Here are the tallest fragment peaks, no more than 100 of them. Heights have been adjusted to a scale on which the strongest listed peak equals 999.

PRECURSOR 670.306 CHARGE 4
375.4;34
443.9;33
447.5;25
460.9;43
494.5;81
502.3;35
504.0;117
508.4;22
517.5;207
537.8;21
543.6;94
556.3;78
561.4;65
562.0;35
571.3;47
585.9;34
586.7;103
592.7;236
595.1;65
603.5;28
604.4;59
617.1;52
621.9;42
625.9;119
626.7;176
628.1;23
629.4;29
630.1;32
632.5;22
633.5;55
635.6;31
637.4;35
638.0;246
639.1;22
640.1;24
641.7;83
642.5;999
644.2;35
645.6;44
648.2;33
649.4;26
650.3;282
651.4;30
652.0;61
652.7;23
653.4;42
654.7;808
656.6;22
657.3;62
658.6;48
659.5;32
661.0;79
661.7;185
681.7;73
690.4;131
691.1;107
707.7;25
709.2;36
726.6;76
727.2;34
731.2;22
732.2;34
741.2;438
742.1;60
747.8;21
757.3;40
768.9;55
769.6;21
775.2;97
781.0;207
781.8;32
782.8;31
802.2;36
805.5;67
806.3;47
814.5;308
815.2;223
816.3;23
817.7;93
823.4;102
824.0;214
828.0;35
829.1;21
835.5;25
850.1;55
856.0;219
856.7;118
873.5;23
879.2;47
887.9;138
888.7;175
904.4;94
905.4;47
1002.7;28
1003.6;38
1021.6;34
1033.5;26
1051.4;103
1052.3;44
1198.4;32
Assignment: IPGAYGDTEM[Oxidation]FTEEDIKKM[Oxidation]DAER, 0.99
Mods: oxidation on M10 and oxidation on M19
Molecular formula: C113H176N28O43S2
Calculated monoisotopic mass: 2677.1887 Da
Measured neutral mass: 2677.195 Da
Order taken from the database: G3-A4, G6-T8, E14-D15, I16-K18, M19-R23
Explained peaks: [(494.5, "y12+++"), (502.3, "b5"), (504.0, "y8++"), (543.6, "y13+++"), (625.9, "y10++"), (637.4, "y5"), (650.3, "b12++"), (690.4, "y11++"), (741.2, "y12++"), (775.2, "b8"), (781.0, "y19+++"), (814.5, "y13++"), (823.4, "y21+++"), (856.0, "y22+++"), (887.9, "y14++"), (904.4, "b9"), (905.4, "b9 13C"), (1051.4, "b10"), (1052.3, "b10 13C")]

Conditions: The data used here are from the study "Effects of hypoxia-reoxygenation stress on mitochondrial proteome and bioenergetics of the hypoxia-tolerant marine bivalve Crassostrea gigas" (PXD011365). The sample material stems from Magallana gigas. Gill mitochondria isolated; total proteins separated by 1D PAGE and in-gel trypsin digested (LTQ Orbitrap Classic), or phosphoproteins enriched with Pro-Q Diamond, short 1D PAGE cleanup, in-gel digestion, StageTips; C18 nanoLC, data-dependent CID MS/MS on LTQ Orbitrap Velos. Peptides were produced with trypsin as the protease. Fragmentation was done with CID. Fragment m/z values are accurate only to about 0.5.